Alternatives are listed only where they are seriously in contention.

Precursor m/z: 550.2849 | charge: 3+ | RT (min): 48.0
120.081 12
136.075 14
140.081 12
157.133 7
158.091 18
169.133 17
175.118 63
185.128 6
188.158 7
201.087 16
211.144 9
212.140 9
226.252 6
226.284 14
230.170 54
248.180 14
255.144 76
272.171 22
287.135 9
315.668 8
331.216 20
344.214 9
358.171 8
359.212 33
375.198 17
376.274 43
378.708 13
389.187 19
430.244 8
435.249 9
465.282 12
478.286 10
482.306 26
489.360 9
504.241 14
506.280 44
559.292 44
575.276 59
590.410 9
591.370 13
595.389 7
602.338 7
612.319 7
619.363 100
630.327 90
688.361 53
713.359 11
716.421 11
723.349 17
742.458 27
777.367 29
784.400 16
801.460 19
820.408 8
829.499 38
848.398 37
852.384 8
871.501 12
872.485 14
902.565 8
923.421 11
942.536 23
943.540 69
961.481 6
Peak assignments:
- 175.118: y1 +R
- 375.198: y3 +AE
- 504.241: y4 +E
- 575.276: y5 +A
- 688.361: y6 +L
- 872.485: y8 +AL
- 359.212: b1 +[TMT6plex]-E
- 430.244: b2 +A
- 559.292: b3 +E
- 630.327: b4 +A
- 777.367: b5 +M[Oxidation]
- 848.398: b6 +A
- 961.481: b7 +L
- 158.091: y1-NH3
- 287.135: y2-NH3
- 358.171: y3-NH3
- 612.319: b4-H2O
- 784.400: b6-CH4SO
- 331.216: a1
- 820.408: a6
- 230.170: whole tag
Best match: [TMT6plex]-EAEAM[Oxidation]ALLAEAER
How sure: 99%
Molecular formula: C66[13C]4H118N17[15N]O25S
Monoisotopic mass: 1647.8341 Da
Precursor mass error: -0.7 ppm
Share of listed intensity explained: 42%
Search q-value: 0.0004
Protein: Alpha-soluble NSF attachment protein (NAPA, P54920)
Taxon: Homo sapiens
Observed mass: 1647.833 Da
Order not fixed by the main ion series: A11-E12

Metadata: Species sampled: Homo sapiens. Recorded for this sample: strain: SaOS-2; material: osteosarcoma cells; tmt mix: MST4 overexpression and empty vector control, three replicates each. Peptides were generated by digestion with trypsin. Instrument and fragmentation method: Orbitrap Fusion, HCD.